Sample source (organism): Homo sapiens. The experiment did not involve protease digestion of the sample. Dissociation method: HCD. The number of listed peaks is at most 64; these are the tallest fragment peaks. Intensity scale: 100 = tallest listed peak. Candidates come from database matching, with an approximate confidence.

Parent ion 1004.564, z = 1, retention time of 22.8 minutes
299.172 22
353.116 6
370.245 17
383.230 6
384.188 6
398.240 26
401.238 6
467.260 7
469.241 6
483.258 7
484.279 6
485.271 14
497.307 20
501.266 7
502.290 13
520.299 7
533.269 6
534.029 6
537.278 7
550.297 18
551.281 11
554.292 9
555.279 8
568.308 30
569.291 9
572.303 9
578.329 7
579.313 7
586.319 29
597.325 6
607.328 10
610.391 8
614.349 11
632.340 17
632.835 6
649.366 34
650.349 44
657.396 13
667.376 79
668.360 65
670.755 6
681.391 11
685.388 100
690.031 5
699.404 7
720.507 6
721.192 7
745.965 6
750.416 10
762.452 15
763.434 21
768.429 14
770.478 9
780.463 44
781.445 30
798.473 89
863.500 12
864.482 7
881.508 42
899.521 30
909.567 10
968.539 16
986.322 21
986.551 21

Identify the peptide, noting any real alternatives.
LANVSTVLTS
Probability correct: 99%

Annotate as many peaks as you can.
520.299 (y5); 607.328 (y6); 299.172 (b3); 398.240 (b4); 485.271 (b5); 586.319 (b6); 685.388 (b7); 798.473 (b8); 899.521 (b9); 401.238 (y4-18); 502.290 (y5-18); 467.260 (b5-18); 568.308 (b6-18); 569.291 (b6-17); 667.376 (b7-18); 668.360 (b7-17); 780.463 (b8-18); 781.445 (b8-17); 881.508 (b9-18); 370.245 (a4); 657.396 (a7); 770.478 (a8); 986.551 (parent-18)

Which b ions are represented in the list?
b3, b4, b5, b6, b7, b8 and b9.

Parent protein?
Hemoglobin subunit alpha (HBA, P01966, Bos taurus), residues 130 to 139.